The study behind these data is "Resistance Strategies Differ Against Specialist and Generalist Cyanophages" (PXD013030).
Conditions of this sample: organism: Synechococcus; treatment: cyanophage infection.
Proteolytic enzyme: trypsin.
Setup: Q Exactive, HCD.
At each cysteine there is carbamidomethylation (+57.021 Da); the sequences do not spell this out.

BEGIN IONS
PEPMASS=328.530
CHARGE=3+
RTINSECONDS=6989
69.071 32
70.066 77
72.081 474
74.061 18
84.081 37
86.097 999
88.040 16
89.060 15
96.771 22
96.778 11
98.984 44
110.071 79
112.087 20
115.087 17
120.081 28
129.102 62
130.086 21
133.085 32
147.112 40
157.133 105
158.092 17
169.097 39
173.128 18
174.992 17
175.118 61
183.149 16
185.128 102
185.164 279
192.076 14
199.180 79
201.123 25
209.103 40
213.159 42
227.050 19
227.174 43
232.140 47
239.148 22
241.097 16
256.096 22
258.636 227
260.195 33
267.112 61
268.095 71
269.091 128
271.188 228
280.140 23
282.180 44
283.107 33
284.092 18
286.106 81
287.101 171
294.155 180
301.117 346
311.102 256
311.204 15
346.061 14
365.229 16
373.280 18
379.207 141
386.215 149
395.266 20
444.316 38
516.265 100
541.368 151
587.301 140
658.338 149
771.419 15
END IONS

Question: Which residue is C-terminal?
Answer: Arginine, i.e. R.

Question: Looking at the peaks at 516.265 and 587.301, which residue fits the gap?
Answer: Here the gap is 71.036, a match for alanine (A) with its residue mass of 71.037.

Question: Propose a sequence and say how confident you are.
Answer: VILAAHFGR
Conf.: confident
Competing matches: none found

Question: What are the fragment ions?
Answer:
  86.097 immonium L/I
  72.081 immonium V
  185.164 a2
  258.636 y4++
  294.155 y5++
  658.338 y6
  386.215 y7++
  379.207 y3
  587.301 y5
  157.133 internal-LA-CO
  185.128 internal-LA
  516.265 y4
  199.180 internal-IL-CO
  110.071 immonium H
  175.118 y1
  232.140 y2
  227.174 internal-IL
  213.159 b2
  209.103 internal-AH
  120.081 immonium F
  280.140 internal-AAH
  112.087 immonium R-NH3
  158.092 y1-NH3
  771.419 y7

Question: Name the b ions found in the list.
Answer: b2.